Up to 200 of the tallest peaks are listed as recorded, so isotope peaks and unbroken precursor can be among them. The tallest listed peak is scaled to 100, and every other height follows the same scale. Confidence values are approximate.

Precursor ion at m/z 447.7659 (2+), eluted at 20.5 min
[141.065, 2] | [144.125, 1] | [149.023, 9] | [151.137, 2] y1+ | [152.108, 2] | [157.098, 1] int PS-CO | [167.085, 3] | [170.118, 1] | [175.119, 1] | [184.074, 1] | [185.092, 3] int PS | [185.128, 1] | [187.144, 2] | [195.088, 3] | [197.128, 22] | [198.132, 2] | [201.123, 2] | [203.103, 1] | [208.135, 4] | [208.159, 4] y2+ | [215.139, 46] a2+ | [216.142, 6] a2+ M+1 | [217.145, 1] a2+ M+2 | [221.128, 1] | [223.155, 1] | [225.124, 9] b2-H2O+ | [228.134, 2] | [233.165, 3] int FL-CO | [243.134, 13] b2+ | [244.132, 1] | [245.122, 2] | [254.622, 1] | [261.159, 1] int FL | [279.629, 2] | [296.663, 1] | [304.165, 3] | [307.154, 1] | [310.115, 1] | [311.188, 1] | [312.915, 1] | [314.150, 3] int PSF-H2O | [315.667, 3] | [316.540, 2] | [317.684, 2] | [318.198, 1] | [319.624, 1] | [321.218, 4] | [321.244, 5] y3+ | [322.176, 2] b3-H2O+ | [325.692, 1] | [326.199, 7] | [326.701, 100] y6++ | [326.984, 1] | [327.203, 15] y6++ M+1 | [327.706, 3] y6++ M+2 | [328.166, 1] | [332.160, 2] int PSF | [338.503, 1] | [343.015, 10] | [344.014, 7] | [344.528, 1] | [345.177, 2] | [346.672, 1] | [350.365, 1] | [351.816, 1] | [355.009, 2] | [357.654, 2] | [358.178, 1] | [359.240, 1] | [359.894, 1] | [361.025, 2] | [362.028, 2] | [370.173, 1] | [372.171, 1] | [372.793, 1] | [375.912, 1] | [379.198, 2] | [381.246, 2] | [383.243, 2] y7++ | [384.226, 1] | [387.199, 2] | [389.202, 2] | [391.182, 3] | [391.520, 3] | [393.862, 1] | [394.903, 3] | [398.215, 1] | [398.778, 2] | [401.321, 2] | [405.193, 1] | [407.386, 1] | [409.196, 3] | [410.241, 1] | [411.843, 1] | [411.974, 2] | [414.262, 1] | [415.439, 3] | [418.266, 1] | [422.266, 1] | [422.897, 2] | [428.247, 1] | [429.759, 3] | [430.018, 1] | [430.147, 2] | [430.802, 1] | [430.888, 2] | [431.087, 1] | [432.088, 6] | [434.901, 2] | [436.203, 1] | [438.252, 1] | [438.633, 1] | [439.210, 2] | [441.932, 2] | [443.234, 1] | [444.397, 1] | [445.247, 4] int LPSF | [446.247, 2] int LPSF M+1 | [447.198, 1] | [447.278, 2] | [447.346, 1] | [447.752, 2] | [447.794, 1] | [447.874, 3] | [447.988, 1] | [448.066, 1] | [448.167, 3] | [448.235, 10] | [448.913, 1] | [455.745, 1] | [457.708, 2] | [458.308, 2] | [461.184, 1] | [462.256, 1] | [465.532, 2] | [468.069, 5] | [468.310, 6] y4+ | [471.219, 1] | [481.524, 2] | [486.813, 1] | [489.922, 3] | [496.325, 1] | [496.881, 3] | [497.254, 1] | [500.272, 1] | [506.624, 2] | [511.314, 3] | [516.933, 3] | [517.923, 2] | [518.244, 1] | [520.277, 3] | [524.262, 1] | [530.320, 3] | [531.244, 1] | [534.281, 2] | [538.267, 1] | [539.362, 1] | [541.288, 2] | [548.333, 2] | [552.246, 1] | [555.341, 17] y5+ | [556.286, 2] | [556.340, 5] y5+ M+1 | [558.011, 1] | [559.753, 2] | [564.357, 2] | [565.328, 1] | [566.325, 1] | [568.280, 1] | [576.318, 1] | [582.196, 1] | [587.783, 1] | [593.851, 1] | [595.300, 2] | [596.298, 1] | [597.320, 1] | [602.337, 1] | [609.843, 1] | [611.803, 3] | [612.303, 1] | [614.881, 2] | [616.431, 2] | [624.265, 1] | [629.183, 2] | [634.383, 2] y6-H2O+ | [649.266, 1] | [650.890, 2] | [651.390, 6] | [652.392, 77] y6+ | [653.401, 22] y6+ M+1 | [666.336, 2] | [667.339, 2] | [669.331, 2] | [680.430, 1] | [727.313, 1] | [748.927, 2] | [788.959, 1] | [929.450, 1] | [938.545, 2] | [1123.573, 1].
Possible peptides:
1) ELPSFLGK(+4) (99%)
Mods: a SILAC label on K8
Chemical formula: C42H63[2H]4N9O12
Calculated monoisotopic mass: 893.5160 Da
Observed mass: 893.517 Da
Stretches of unproven order: none

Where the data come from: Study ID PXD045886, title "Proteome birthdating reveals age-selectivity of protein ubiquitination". Source organism: Homo sapiens. The sample: treatment: vehicle (DMSO). The sample was digested using trypsin. Setup: Orbitrap Fusion Lumos, HCD.